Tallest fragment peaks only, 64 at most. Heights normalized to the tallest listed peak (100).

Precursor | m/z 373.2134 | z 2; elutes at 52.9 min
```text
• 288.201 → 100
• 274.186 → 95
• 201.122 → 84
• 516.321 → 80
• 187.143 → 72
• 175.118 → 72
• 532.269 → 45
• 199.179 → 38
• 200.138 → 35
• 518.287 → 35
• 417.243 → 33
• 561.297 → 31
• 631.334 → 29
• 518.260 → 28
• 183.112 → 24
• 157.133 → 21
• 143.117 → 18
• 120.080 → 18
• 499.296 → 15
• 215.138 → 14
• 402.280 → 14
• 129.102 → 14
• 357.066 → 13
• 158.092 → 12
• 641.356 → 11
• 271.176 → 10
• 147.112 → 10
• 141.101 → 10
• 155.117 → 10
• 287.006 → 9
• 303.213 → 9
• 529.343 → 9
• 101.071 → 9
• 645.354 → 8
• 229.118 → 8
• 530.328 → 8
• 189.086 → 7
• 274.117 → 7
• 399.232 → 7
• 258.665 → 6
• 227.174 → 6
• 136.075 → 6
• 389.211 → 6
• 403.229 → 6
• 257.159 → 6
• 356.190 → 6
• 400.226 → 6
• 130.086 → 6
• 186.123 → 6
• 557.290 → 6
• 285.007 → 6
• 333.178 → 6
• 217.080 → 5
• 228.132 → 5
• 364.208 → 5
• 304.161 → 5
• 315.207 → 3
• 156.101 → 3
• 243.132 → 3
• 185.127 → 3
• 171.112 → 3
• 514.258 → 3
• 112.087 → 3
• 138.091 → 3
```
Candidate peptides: {"GLGTIER": 0.70, "something else": 0.30}
Precursor neutral mass: 744.412 Da
Assigned peaks: 175.118 [y1], 200.138 [a3], 518.287 [y4], 417.243 [y3], 143.117 [a2], 158.092 [y1-NH3], 399.232 [y3-H2O], 557.290 [y5-H2O], 228.132 [b3], 364.208 [parent-H2O^2], 304.161 [y2], 171.112 [b2], 112.087 [Imm-R-NH3]

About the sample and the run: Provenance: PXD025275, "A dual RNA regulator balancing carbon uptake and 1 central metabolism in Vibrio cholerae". The sample was taken from Vibrio cholerae O1 biovar El Tor str. N16961. The sample: material: cell lysate immunoprecipitate; genotype: wild type with empty vector control; treatment: anti-FLAG pull-down; medium: LB; time: mid-log phase. The digestion used trypsin. For these measurements the instrument was Q Exactive Plus and fragmentation was done by HCD.